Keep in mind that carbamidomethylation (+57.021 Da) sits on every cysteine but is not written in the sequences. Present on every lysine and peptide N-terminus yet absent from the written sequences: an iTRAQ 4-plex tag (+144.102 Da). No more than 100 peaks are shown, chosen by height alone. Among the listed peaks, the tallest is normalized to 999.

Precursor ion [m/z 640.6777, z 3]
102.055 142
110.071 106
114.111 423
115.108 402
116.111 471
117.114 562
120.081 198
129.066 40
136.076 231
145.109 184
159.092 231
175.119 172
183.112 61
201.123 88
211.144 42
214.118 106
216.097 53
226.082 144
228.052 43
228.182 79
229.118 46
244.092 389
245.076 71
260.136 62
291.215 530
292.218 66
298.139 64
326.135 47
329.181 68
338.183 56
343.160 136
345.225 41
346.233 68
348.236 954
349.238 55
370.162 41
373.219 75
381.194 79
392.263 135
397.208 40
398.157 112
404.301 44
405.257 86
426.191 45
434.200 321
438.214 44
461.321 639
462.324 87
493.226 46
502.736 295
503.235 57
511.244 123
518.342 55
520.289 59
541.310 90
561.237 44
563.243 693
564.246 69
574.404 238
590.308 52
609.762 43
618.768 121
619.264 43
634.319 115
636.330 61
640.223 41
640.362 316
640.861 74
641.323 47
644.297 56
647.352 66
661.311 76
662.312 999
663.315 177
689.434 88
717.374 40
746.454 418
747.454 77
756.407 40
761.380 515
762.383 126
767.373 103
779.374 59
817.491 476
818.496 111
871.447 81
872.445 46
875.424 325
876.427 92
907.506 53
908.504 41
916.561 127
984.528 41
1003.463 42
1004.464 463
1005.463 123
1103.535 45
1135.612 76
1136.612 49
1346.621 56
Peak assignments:
102.06 → immonium E
114.11 → tag reporter
115.11 → tag reporter
116.11 → tag reporter
117.11 → tag reporter
129.07 → int AG
145.11 → cleaved tag
201.12 → int EV-CO
214.12 → int VN
216.10 → int NE-CO
226.08 → int NE-H2O
229.12 → int EV
244.09 → int NE
245.08 → int DE
291.22 → y1
292.22 → y1 13C
343.16 → int VNE
348.24 → y2
349.24 → y2 13C
434.20 → b3
461.32 → y3
462.32 → y3 13C
563.24 → b4
564.25 → b4 13C
574.40 → y4
634.32 → a5
644.30 → b5-H2O
662.31 → b5
663.32 → b5 13C
689.43 → y5
746.45 → y6
747.45 → y6 13C
761.38 → b6
762.38 → b6 13C
817.49 → y7
818.50 → y7 13C
875.42 → b7
876.43 → b7 13C
916.56 → y8
1004.46 → b8
1005.46 → b8 13C
1103.54 → b9
1346.62 → b12
First choice: SSDEVVNEVAGDILGK - 0.99
Molecular formula: C76[13C]6H138N20[15N]2O30; Theoretical neutral mass: 1919.0091 Da; Backbone bonds with an ion: 13 of 15; Taxon: Mus musculus; Precursor neutral mass: 1919.011 Da

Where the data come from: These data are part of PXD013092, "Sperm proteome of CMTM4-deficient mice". In terms of species, the sample is from Mus musculus. Experimental condition: material: sperm; itraq mix: Cmtm4 knockout and wild type. Protease used: trypsin. The spectra were recorded on Q Exactive.